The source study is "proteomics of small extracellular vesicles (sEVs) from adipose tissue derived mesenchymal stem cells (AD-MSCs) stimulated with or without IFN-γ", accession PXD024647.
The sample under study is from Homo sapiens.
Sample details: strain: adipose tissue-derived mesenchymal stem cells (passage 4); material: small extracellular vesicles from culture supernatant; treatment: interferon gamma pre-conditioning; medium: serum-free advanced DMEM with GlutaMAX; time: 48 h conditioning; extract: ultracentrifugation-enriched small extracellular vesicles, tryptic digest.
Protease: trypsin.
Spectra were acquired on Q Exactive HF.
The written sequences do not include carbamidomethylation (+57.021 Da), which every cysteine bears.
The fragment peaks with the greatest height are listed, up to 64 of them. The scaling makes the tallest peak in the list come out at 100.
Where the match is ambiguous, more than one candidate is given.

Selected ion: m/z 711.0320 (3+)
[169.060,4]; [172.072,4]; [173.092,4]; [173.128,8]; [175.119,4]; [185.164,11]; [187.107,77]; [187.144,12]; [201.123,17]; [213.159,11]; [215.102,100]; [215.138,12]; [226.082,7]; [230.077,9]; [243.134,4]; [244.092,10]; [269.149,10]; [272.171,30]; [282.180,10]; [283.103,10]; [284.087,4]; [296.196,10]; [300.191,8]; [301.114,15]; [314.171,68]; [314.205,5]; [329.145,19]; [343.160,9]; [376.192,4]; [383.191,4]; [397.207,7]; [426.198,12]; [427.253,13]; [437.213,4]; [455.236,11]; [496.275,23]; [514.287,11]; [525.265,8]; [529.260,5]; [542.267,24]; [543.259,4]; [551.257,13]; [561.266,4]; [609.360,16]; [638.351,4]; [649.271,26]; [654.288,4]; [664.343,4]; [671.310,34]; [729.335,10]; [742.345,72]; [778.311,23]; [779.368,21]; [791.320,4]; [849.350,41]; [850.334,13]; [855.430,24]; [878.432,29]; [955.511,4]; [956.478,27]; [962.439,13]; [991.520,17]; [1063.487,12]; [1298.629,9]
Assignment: DVVLSIVNDLTIAESNCP(ox)R
P(correct): 30%
Precursor neutral mass: 2130.074 Da
Annotation:
173.13 → int. LS-CO
175.12 → y1
185.16 → int. VL-CO
187.11 → a2
187.14 → int. LT-CO
201.12 → int. LS
213.16 → int. VL
215.10 → b2
215.14 → int. LT
230.08 → int. ND
282.18 → int. VLS-H2O
296.20 → int. LSI-H2O
300.19 → int. VLS
314.17 → b3
314.21 → int. LSI
329.15 → int. VND
343.16 → int. NDL
427.25 → b4
496.28 → b5-H2O
514.29 → b5
609.36 → b6-H2O
649.27 → y5
778.31 → y6
849.35 → y7
955.51 → b9
962.44 → y8
1063.49 → y9